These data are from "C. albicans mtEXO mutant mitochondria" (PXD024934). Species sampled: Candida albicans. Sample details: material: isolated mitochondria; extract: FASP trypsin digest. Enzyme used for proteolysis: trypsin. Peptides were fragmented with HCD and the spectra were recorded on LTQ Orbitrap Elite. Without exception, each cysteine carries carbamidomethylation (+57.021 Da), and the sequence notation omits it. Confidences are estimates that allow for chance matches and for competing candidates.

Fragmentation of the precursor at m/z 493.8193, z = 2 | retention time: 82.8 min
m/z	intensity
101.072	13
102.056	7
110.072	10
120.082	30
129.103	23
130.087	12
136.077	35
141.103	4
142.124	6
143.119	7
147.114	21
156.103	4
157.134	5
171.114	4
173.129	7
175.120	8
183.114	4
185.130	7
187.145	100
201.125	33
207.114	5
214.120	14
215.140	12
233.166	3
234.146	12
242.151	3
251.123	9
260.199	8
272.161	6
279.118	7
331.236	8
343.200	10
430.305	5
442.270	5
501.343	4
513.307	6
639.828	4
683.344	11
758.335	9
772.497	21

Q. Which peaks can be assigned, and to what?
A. y1 +K (147.114), y2 +L (260.199), y3 +A (331.236), y4 +V (430.305), y5 +A (501.343), y8 +SAL (772.497), b2 +TI (215.140), y1-H2O (129.103), y1-NH3 (130.087), a2 (187.145), int. AVA (242.151), int. ISA (272.161), int. SALA (343.200)

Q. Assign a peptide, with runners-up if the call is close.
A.
1) TISALAVALK - 99%